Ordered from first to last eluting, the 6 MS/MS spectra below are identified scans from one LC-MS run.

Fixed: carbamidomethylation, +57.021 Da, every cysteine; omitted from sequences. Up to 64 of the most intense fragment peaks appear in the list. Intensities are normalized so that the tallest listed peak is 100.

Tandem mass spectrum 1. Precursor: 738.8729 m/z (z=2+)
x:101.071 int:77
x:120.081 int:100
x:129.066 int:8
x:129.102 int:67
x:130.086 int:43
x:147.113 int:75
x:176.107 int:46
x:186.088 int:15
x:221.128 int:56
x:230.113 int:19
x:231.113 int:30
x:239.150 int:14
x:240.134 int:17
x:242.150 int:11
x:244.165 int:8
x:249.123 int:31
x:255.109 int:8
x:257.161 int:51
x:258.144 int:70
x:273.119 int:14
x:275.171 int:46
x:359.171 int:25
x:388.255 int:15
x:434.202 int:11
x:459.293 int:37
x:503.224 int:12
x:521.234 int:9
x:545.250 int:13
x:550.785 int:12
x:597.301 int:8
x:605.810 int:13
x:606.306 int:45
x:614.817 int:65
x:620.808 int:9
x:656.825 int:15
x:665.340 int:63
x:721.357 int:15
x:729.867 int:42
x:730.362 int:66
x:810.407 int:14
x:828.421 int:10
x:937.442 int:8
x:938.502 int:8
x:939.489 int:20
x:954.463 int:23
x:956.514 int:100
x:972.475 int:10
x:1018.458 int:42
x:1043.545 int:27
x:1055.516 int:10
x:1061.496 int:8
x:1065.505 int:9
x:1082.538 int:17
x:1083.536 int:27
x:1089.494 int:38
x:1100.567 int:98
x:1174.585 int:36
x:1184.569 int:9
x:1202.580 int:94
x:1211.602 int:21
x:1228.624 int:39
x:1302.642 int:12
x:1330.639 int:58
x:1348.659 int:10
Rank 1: FTQGSPERDALQK (confidence 0.99)
Modified residues: none | Formula: C63H101N19O22 | Calculated mass: 1475.7369 Da
Labelled peaks: immonium Q at 101.071, immonium F at 120.081, y1-H2O at 129.102, y1-NH3 at 130.086, y1 at 147.113, int. QG at 186.088, a2 at 221.128, int. TQ at 230.113, b2-H2O at 231.113, int. LQ at 242.150, b2 at 249.123, int. QGS-H2O at 255.109, y2-H2O at 257.161, y2-NH3 at 258.144, int. QGS at 273.119, y2 at 275.171, b3-H2O at 359.171, y3 at 388.255, b4 at 434.202, y4 at 459.293, b5-H2O at 503.224, b5 at 521.234, b10++ at 545.250, y10++ at 550.785, y11-H2O++ at 605.810, y11-NH3++ at 606.306, y11++ at 614.817, y12++ at 665.340, precursor-H2O++ at 729.867, precursor-NH3++ at 730.362, y8-H2O at 938.502, y8-NH3 at 939.489, y8 at 956.514, b9 at 1018.458, y9 at 1043.545, a10 at 1061.496, y10-NH3 at 1083.536, b10 at 1089.494, y10 at 1100.567, a11 at 1174.585, b11-H2O at 1184.569, b11 at 1202.580, y11-NH3 at 1211.602, y11 at 1228.624, a12 at 1302.642, b12 at 1330.639

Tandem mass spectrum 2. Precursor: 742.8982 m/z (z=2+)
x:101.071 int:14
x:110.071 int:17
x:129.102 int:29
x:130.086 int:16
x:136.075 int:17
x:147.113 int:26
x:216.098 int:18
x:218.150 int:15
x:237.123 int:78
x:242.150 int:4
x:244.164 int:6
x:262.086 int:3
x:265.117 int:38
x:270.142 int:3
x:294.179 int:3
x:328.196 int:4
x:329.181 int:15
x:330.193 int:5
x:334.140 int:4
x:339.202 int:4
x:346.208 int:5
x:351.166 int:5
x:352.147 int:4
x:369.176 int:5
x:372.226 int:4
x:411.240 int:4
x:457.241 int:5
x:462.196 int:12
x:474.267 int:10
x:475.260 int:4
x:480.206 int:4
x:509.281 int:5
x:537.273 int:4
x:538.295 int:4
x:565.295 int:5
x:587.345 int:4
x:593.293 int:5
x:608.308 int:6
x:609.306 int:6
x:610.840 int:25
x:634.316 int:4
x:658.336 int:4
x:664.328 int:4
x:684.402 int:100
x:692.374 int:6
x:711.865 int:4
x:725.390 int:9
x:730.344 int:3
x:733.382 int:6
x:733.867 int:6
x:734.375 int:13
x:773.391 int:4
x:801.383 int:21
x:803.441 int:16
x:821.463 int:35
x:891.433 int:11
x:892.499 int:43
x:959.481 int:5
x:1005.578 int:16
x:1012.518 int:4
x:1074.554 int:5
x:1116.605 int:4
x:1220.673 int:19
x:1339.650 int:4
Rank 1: TYSQLAHPIQQAK (confidence 0.99)
Modified residues: none | Formula: C66H105N19O20 | Calculated mass: 1483.7783 Da
Labelled peaks: immonium Q at 101.071, immonium H at 110.071, y1-H2O at 129.102, y1-NH3 at 130.086, immonium Y at 136.075, y1 at 147.113, int. SQ at 216.098, y2 at 218.150, a2 at 237.123, int. QL at 242.150, b2 at 265.117, y3-H2O at 328.196, y3-NH3 at 329.181, b3-H2O at 334.140, int. PIQ at 339.202, y3 at 346.208, b3 at 352.147, y4-NH3 at 457.241, b4-H2O at 462.196, y4 at 474.267, b4 at 480.206, int. PIQQA at 538.295, a5 at 565.295, y5 at 587.345, b5 at 593.293, y11++ at 610.840, b11++ at 634.316, b6 at 664.328, y6 at 684.402, y12++ at 692.374, precursor-NH3++ at 734.375, a7 at 773.391, b7 at 801.383, y7 at 821.463, y8 at 892.499, y9 at 1005.578, y10-NH3 at 1116.605, y11 at 1220.673

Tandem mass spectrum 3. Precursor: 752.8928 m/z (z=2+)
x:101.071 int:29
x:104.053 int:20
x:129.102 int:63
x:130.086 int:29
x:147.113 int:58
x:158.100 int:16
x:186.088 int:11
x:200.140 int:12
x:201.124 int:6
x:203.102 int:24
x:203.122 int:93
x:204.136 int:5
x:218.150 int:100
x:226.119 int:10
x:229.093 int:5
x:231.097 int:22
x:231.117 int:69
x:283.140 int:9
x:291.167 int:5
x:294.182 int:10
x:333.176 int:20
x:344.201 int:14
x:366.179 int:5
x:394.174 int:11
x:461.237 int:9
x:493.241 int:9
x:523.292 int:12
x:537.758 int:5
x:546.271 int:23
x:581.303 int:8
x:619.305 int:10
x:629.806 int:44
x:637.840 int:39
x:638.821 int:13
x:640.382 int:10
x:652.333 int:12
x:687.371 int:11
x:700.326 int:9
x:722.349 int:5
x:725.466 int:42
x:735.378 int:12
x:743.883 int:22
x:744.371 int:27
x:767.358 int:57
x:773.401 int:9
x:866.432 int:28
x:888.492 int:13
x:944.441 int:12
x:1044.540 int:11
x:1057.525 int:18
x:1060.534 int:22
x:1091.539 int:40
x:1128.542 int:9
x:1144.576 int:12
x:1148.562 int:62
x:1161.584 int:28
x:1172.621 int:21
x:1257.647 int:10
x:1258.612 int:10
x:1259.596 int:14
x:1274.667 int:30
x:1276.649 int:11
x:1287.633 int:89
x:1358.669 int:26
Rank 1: MVLTGDRISAQDAK (confidence 0.99)
Modified residues: none | Formula: C62H109N19O22S | Calculated mass: 1503.7715 Da
Labelled peaks: immonium Q at 101.071, immonium M at 104.053, y1-H2O at 129.102, y1-NH3 at 130.086, y1 at 147.113, y2-H2O at 200.140, y2-NH3 at 201.124, a2 at 203.122, y2 at 218.150, b2 at 231.117, y3 at 333.176, b3 at 344.201, y4 at 461.237, y11++ at 581.303, y6 at 619.305, y12++ at 637.840, y13++ at 687.371, precursor-H2O++ at 743.883, precursor-NH3++ at 744.371, b7 at 773.401, y8 at 888.492, b10 at 1044.540, y10 at 1060.534, y11-NH3 at 1144.576, y11 at 1161.584, b11 at 1172.621, y12-NH3 at 1257.647, y12 at 1274.667, b12 at 1287.633, b13 at 1358.669

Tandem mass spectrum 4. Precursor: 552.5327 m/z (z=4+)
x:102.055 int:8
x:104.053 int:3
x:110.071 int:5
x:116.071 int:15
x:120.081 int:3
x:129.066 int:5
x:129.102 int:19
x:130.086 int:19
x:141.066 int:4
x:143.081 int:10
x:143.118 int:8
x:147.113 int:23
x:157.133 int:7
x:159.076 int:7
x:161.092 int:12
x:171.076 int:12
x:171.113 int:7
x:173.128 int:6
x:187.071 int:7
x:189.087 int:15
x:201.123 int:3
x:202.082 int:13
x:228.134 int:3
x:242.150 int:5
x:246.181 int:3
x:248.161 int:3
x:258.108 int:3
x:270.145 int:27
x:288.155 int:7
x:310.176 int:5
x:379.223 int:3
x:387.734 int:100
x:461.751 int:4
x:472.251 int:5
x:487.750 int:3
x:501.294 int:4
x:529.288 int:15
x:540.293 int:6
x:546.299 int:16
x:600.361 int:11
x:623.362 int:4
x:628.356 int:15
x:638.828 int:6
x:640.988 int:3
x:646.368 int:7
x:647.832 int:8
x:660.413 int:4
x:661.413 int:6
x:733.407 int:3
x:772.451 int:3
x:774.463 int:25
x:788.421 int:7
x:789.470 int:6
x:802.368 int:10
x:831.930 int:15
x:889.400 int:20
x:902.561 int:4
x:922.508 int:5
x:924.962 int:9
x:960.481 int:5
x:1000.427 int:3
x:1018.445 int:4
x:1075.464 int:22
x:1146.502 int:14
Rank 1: STVAGESGSADTVRDPRGFAVK (confidence 0.90)
Modified residues: none | Formula: C92H151N29O34 | Calculated mass: 2206.0978 Da
Labelled peaks: immonium E at 102.055, immonium F at 120.081, int. AG at 129.066, y1-H2O at 129.102, y1-NH3 at 130.086, int. SA-H2O at 141.066, int. VA-CO at 143.118, y1 at 147.113, int. SA at 159.076, a2 at 161.092, b2-H2O at 171.076, int. VA at 171.113, int. TV-CO at 173.128, int. GE at 187.071, b2 at 189.087, int. TV at 201.123, int. VAG at 228.134, y2 at 246.181, int. AGE at 258.108, b3-H2O at 270.145, b3 at 288.155, y7-NH3++ at 379.223, y7++ at 387.734, int. DTVR at 472.251, int. PRGFA at 529.288, y11++ at 623.362, int. PRGFAV at 628.356, y7 at 774.463, y15++ at 788.421, y16++ at 831.930, y18++ at 924.962, y19++ at 960.481

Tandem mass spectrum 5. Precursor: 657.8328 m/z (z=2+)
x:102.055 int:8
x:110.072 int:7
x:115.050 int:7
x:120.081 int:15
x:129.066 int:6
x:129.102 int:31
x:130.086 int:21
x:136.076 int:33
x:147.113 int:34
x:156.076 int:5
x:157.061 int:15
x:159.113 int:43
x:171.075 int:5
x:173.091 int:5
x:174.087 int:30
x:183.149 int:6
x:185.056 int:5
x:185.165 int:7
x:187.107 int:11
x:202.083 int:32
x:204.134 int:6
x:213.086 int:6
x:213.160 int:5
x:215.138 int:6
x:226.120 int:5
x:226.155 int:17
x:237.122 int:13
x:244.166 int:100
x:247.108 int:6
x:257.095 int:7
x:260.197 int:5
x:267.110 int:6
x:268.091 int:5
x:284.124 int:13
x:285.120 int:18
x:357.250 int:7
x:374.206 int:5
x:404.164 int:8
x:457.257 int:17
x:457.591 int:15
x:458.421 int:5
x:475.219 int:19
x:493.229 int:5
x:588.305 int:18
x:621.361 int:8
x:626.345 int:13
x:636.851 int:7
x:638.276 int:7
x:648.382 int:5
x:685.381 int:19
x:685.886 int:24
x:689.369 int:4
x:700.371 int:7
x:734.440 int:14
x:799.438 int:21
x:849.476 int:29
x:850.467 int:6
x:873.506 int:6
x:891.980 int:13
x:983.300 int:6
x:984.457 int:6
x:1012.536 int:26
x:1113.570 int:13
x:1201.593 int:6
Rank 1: NSTYDLYTIPK (confidence 0.99)
Modified residues: none | Formula: C60H91N13O20 | Calculated mass: 1313.6503 Da
Labelled peaks: y1-H2O at 129.102, y1-NH3 at 130.086, immonium Y at 136.076, y1 at 147.113, a2 at 174.087, b2-NH3 at 185.056, b2 at 202.083, int. TI at 215.138, y2-H2O at 226.155, y2 at 244.166, b3-H2O at 285.120, y3 at 357.250, int. TYDL at 493.229, y5 at 621.361, y6 at 734.440, y7 at 849.476, y8 at 1012.536

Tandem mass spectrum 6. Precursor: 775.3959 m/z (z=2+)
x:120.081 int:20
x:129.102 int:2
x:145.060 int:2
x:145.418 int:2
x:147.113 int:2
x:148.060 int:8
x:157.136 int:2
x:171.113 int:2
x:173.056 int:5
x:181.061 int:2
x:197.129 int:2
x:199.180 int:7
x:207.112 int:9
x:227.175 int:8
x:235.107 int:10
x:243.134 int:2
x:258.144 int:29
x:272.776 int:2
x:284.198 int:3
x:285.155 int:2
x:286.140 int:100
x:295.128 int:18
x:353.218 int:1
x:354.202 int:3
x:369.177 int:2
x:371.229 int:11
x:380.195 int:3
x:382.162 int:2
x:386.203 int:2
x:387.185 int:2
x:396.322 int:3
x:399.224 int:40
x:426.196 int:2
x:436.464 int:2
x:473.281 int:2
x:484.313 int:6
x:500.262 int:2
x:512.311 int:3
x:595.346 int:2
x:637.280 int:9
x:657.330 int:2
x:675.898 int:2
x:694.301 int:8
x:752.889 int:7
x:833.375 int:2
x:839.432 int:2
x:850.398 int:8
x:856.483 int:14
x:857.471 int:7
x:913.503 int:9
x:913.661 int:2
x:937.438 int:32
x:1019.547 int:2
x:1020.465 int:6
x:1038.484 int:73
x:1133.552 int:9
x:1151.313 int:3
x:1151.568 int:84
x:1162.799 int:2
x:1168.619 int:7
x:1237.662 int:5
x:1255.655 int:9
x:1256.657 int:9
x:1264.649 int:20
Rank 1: DGLILTSRGPGTSFE (confidence 0.99)
Modified residues: none | Formula: C67H108N18O24 | Calculated mass: 1548.7784 Da
Labelled peaks: immonium F at 120.081, a2 at 145.060, y1 at 148.060, int. GL at 171.113, b2 at 173.056, int. LI-CO at 199.180, int. SF-CO at 207.112, int. LI at 227.175, int. SF at 235.107, a3 at 258.144, int. GLI at 284.198, b3 at 286.140, y2 at 295.128, a4 at 371.229, y3 at 382.162, b4 at 399.224, a5 at 484.313, b5 at 512.311, b6-H2O at 595.346, y6 at 637.280, y7 at 694.301, y8-NH3 at 833.375, y8 at 850.398, b8 at 856.483, b9 at 913.503, y9 at 937.438, y10-H2O at 1020.465, y10 at 1038.484, y11-H2O at 1133.552, y11 at 1151.568, b12 at 1168.619, b13-H2O at 1237.662, b13 at 1255.655, b13 isotope at 1256.657, y12 at 1264.649

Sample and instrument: Sample origin: Homo sapiens. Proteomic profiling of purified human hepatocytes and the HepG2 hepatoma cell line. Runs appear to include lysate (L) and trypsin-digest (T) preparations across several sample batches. The sample: method: Q Exactive, LC-MS/MS. Fragmentation used: HCD.